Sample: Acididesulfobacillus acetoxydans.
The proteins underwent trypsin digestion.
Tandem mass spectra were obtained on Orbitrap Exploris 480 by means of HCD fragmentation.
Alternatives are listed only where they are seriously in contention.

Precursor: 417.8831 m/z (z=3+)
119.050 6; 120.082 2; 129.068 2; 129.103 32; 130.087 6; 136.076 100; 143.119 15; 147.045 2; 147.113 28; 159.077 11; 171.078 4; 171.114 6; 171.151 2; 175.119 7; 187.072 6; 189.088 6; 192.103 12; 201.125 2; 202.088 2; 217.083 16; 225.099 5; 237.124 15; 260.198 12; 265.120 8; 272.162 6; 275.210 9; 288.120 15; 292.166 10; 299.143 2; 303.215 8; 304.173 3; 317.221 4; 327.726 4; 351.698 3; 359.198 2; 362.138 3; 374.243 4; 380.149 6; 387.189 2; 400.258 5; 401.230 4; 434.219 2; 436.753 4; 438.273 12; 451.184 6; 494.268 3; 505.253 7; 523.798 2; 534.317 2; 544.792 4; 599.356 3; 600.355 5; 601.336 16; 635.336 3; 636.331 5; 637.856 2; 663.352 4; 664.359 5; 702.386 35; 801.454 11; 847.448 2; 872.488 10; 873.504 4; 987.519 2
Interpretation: YTDAVTYYKK - 0.99
Molecular formula: C59H86N12O18
Precursor error: +7.3 ppm
Bonds covered: 9 of 9
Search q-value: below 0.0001
Organism: Acididesulfobacillus acetoxydans
Order not shown by the fragments: none
Ion assignments: 136.076 is Imm-Y, 702.386 is y5, 129.103 is y1-H2O, 147.113 is y1, 601.336 is y4, 217.083 is internal-TD, 237.124 is a2, 143.119 is internal-AV-CO, 288.120 is internal-TDA, 438.273 is y3, 159.077 is internal-DA-CO, 801.454 is y6, 872.488 is y7, 292.166 is internal-YK, 275.210 is y2, 265.120 is b2, 189.088 is internal-TD-CO, 171.114 is internal-AV, 187.072 is internal-DA, 380.149 is b3, 130.087 is y1-NH3, 272.162 is internal-AVT, 451.184 is b4, 544.792 is y9++, 401.230 is y6++, 436.753 is y7++, 494.268 is y8++, 351.698 is y5++, 362.138 is b3-H2O, 987.519 is y8, 387.189 is internal-TDAV, 201.125 is internal-VT